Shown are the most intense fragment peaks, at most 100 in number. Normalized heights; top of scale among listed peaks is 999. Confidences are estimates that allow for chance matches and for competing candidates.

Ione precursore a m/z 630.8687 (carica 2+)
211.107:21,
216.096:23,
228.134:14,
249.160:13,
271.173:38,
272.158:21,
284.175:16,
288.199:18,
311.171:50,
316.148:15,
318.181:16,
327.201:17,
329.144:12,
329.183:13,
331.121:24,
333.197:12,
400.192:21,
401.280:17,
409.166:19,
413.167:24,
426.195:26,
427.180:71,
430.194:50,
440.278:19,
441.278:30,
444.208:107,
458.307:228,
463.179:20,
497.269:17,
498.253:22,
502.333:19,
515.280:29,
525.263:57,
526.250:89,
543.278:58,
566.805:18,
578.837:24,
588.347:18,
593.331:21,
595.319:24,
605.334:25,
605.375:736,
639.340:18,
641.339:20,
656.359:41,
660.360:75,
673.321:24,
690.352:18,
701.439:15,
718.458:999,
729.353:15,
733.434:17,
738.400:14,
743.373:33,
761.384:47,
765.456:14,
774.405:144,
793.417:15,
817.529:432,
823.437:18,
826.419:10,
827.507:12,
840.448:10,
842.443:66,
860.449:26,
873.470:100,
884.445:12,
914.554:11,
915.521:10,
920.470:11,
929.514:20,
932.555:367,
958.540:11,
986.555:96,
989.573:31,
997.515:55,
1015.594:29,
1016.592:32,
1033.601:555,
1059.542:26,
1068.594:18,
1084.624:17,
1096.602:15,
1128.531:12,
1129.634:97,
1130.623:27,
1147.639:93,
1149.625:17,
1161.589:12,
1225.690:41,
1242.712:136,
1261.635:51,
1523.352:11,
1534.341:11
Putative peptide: LNTDVLFGLLR
Confidence in the match: 0.99
Modifications: none; Calculated mass: 1259.7238 Da; Matched intensity: 74%; Bond coverage: 9 of 10; Cleavage: one end was not made by the enzyme
Peak labels: {"y2": 288.199, "y4": 458.307, "y5": 605.375, "y6": 718.458, "y7": 817.529, "y8": 932.555, "y9": 1033.601, "y10": 1147.639, "b2": 228.134, "b3": 329.183, "b4": 444.208, "b5": 543.278, "b6": 656.359, "b8": 860.449, "y2-17": 271.173, "y4-17": 441.278, "y5-17": 588.347, "y6-17": 701.439, "y8-17": 915.521, "y9-18": 1015.594, "y10-18": 1129.634, "y10-17": 1130.623, "b2-17": 211.107, "b3-18": 311.171, "b4-18": 426.195, "b4-17": 427.180, "b5-18": 525.263, "b5-17": 526.250, "b8-18": 842.443, "a5": 515.280, "int(NT)": 216.096, "int(TDV)": 316.148, "int(LFG)": 318.181, "int(NTD)": 331.121, "int(NTDV)": 430.194, "y9-18 iso1": 1016.592}

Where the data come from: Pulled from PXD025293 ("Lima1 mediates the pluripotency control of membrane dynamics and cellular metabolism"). The biological source of the sample is Mus musculus. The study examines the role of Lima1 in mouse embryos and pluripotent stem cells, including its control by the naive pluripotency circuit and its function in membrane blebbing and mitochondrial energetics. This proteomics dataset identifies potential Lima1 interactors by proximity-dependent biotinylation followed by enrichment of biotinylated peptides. Conditions of this sample: treatment: proximity-dependent biotinylation of Lima1 interactors; extract: anti-biotin antibody enrichment of biotinylated peptides. Enzyme: trypsin. The mass spectrometer used for acquisition was timsTOF Pro. Multiply charged fragments may be listed at their singly charged m/z, since the data were charge-deconvoluted.